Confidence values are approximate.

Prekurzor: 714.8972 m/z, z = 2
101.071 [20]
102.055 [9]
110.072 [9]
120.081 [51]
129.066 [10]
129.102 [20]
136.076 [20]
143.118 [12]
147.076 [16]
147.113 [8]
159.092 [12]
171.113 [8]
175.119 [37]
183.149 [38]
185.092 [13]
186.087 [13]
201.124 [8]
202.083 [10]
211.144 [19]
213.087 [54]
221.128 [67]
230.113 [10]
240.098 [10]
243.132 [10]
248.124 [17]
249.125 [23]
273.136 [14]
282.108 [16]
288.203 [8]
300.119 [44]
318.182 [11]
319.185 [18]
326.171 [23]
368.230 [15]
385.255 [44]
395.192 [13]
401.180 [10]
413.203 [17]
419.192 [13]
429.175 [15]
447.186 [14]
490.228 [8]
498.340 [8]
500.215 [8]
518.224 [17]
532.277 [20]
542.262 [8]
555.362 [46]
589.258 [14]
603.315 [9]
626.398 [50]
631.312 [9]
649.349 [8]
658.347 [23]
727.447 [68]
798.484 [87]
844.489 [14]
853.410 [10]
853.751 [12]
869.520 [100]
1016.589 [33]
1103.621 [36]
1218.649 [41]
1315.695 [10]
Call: LPDSFAATAGLPIR (confident, 99%)
Theoretical neutral mass: 1427.7773 Da | Backbone bonds with an ion: 13 of 13
Matched peaks: 101.071 = int. AG-CO, 120.081 = F immonium, 129.066 = int. AG, 143.118 = int. GL-CO, 171.113 = int. GL, 175.119 = y1, 183.149 = a2, 185.092 = int. PD-CO, 211.144 = b2, 213.087 = int. PD, 230.113 = int. TAG, 282.108 = int. PDS-H2O, 288.203 = y2, 300.119 = int. PDS, 326.171 = b3, 368.230 = y3-NH3, 385.255 = y3, 395.192 = b4-H2O, 413.203 = b4, 447.186 = int. PDSF, 498.340 = y4, 518.224 = int. PDSFA, 542.262 = b5-H2O, 555.362 = y5, 589.258 = int. PDSFAA, 603.315 = a6, 626.398 = y6, 631.312 = b6, 649.349 = y13-H2O++, 727.447 = y7, 798.484 = y8, 869.520 = y9, 1016.589 = y10, 1103.621 = y11, 1218.649 = y12, 1315.695 = y13

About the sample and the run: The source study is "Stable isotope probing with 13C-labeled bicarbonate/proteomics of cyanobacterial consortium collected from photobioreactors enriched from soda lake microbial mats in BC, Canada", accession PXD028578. Recorded for this sample: organism: cyanobacterial consortium (Candidatus Phormidium alkaliphilum with heterotrophic bacteria); material: cell pellet; treatment: 13C-bicarbonate (2% 13C); setting: stirred photobioreactor, 16:8 h light:dark. Digestion was done with trypsin. Fragmentation by HCD; spectra measured on Q Exactive.